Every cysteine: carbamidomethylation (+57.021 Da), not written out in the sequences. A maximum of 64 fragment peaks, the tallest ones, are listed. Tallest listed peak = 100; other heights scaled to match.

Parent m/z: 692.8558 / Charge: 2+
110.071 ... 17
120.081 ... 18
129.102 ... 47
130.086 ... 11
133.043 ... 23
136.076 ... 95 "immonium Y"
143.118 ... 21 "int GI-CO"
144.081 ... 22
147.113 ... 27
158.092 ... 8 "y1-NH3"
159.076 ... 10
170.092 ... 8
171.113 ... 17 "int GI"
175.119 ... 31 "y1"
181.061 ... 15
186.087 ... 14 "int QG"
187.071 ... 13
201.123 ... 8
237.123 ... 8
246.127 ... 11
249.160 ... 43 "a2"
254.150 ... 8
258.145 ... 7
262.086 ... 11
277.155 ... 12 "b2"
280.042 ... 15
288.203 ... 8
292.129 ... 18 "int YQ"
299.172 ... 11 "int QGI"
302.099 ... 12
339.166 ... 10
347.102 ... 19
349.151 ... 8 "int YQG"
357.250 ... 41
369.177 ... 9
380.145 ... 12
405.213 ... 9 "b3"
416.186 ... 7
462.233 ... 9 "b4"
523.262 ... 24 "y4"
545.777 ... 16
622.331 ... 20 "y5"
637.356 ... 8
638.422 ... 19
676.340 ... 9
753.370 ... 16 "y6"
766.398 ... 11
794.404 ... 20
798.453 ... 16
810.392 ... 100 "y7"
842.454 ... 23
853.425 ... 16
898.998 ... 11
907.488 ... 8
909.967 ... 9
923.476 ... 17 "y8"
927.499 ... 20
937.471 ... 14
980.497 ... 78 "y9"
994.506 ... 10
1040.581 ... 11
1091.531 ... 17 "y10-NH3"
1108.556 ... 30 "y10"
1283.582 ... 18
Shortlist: {"LYQGIGMVANYR": "firm, 99%"}
Formula: C62H97N17O17S
Error: +0.1 ppm
Matched intensity: 49%
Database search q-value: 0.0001
Neutral mass: 1383.697 Da
Stretches of unproven order: L1-Y2, A9-Y11

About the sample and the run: The digestion used trypsin. Mass spectrometer: Orbitrap Exploris 480. Fragmentation method: HCD.